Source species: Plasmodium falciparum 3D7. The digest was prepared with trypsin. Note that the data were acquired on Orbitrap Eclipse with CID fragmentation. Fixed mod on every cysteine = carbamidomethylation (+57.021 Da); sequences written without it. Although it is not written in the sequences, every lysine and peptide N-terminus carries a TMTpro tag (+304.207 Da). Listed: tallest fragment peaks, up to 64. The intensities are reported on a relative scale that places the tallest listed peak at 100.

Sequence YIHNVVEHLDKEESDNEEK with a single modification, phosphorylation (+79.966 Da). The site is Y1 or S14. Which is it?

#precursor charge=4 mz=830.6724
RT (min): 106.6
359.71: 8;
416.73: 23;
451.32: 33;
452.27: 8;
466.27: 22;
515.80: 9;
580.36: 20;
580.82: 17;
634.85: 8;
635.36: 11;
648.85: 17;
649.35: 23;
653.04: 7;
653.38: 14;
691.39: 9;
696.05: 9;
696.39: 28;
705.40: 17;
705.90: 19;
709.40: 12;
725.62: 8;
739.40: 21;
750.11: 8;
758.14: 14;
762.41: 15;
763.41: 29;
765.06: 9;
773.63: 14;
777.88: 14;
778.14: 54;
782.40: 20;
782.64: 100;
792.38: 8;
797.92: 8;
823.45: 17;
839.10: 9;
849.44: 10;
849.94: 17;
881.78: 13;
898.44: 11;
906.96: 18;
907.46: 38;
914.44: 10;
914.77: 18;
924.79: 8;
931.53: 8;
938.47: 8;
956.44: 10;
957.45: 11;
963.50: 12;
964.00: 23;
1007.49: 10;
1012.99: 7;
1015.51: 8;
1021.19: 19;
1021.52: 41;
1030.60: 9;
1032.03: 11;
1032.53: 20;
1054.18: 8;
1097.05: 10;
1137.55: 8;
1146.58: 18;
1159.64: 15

Site = S14; peptide = YIHNVVEHLDKEES(ph)DNEEK. Fits S14, not Y1: b4^2+ at 416.73, b5^2+ at 466.27 and b9^2+ at 705.40.

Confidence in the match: confident, 99%
Peak identities:
- b3^2+, 359.71
- b4^2+, 416.73
- y1, 451.32
- b5^2+, 466.27
- b6^2+, 515.80
- y2, 580.36
- b8^2+, 648.85
- b8^2+ M+1, 649.35
- b11^3+, 653.04
- b11^3+ M+1, 653.38
- y3-H2O, 691.39
- b12^3+, 696.05
- b9-H2O^2+, 696.39
- b9^2+, 705.40
- b9^2+ M+1, 705.90
- y3, 709.40
- y4, 823.45
- y9-H3PO4^2+, 849.44
- y9-H3PO4^2+ M+1, 849.94
- y9^2+, 898.44
- y10-H3PO4^2+, 906.96
- y10-H3PO4^2+ M+1, 907.46
- b5, 931.53
- y5, 938.47
- y11-H3PO4^2+, 963.50
- y11-H3PO4^2+ M+1, 964.00
- y6-H3PO4, 1007.49
- b6, 1030.60
- y12-H3PO4^2+, 1032.03
- y12-H3PO4^2+ M+1, 1032.53
- b7, 1159.64